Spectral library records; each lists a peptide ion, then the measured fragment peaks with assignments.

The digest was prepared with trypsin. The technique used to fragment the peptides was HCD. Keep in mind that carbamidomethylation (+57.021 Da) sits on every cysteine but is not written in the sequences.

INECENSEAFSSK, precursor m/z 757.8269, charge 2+
110.072 (I=16)
120.082 (I=16) imm. F
126.056 (I=14)
129.067 (I=19)
129.103 (I=32) y1-H2O
130.087 (I=10) y1-NH3
133.044 (I=25) imm. C(cam)
138.056 (I=13)
147.077 (I=10)
147.113 (I=45) y1
168.066 (I=11)
175.120 (I=15)
181.062 (I=11)
183.114 (I=30)
187.109 (I=13)
199.072 (I=15)
200.141 (I=24) a2
211.109 (I=35) b2-NH3
216.100 (I=15) internal-NE-CO
216.135 (I=11) y2-H2O
226.084 (I=27) internal-NE-H2O
228.135 (I=100) b2
234.147 (I=40) y2
244.095 (I=44) internal-NE
246.184 (I=11)
255.147 (I=15)
272.070 (I=22) internal-EC-H2O
290.081 (I=13) internal-EC
312.168 (I=26)
317.221 (I=22)
321.177 (I=89) y3
329.149 (I=38)
331.127 (I=12) internal-ENS
339.169 (I=13) b3-H2O
340.152 (I=17) b3-NH3
357.177 (I=57) b3
369.182 (I=14) y7-H2O 2+
402.165 (I=11) internal-NSEA
413.218 (I=22)
440.220 (I=21)
441.212 (I=20)
442.234 (I=30)
463.732 (I=11)
468.245 (I=62) y4
511.259 (I=19)
513.266 (I=46)
539.282 (I=64) y5
668.337 (I=21)
675.373 (I=11)
713.428 (I=20)
739.459 (I=16)
740.442 (I=11)
755.364 (I=32) y7
849.392 (I=10)
852.390 (I=13)
869.399 (I=64) y8
870.414 (I=30)
885.083 (I=11)
981.430 (I=16) y9-NH3
998.444 (I=51) y9
1158.476 (I=55) y10
1287.528 (I=40) y11
1401.562 (I=14) y12
1412.543 (I=16)
Conf.: 99%

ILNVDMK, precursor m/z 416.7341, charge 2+
60.045 (I=2)
69.071 (I=3)
70.066 (I=6)
72.082 (I=9) imm. V
74.061 (I=2)
84.045 (I=4)
84.082 (I=6) imm. K-NH3
86.097 (I=100) imm. L/I
87.056 (I=2) imm. N
88.040 (I=3) imm. D
101.071 (I=3)
102.056 (I=3)
104.053 (I=4) imm. M
110.072 (I=5)
120.081 (I=9)
127.051 (I=1)
129.103 (I=8) y1-H2O
130.087 (I=4) y1-NH3
136.076 (I=3)
147.113 (I=8) y1
157.134 (I=4)
162.091 (I=2)
173.129 (I=2)
175.119 (I=7)
185.128 (I=1)
186.123 (I=2) internal-NV-CO
187.144 (I=3)
197.129 (I=2)
199.181 (I=18) a2
201.124 (I=3)
214.119 (I=3) internal-NV
215.139 (I=2)
217.137 (I=1)
227.175 (I=4) b2
228.135 (I=2) internal-LN
229.118 (I=2)
244.166 (I=1)
260.198 (I=1)
262.140 (I=3)
274.187 (I=3)
278.154 (I=8) y2
289.162 (I=2)
291.134 (I=2)
329.146 (I=4) internal-NVD
373.171 (I=1)
387.272 (I=2)
393.179 (I=5) y3
442.229 (I=1) internal-LNVD
492.249 (I=2) y4
513.317 (I=3)
527.296 (I=1)
589.263 (I=1) y5-NH3
605.316 (I=3)
606.294 (I=6) y5
649.336 (I=1)
718.396 (I=1)
719.378 (I=5) y6
Conf.: 99%

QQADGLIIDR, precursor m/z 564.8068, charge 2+
83.061 (I=15)
84.045 (I=54) imm. Q-NH3
84.082 (I=13)
86.097 (I=69) imm. L/I
101.072 (I=28) a1
110.072 (I=35)
120.081 (I=12)
128.082 (I=26)
129.066 (I=52)
129.103 (I=14)
133.043 (I=6)
133.061 (I=7)
136.076 (I=29)
141.102 (I=10)
146.093 (I=29)
147.113 (I=8)
158.093 (I=8) y1-NH3
159.092 (I=9)
169.097 (I=9)
173.130 (I=9)
175.119 (I=100) y1
185.165 (I=10)
187.144 (I=7)
195.077 (I=11)
201.123 (I=6)
211.119 (I=28)
212.103 (I=23)
215.140 (I=9)
219.114 (I=9)
223.072 (I=7)
239.114 (I=38) b2-H2O
240.098 (I=84) b2-NH3
244.093 (I=15) internal-ADG
249.098 (I=7)
257.125 (I=10) b2
266.125 (I=26)
270.146 (I=10)
273.119 (I=11) y2-NH3
286.140 (I=8) internal-DGL
290.147 (I=20) y2
302.149 (I=11)
310.151 (I=8) b3-H2O
311.135 (I=20) b3-NH3
311.171 (I=6)
320.161 (I=12)
361.198 (I=7)
379.209 (I=7)
386.206 (I=7) y3-NH3
403.231 (I=47) y3
425.177 (I=13) b4-H2O
466.158 (I=9)
483.185 (I=19) b5-NH3
516.315 (I=65) y4
533.236 (I=7)
547.290 (I=25)
555.799 (I=78) precursor-H2O 2+
595.285 (I=8) b6-H2O
629.404 (I=10) y5
668.372 (I=8)
686.420 (I=78) y6
747.390 (I=7)
801.447 (I=40) y7
872.484 (I=69) y8
936.476 (I=6) b9-H2O
Conf.: 99%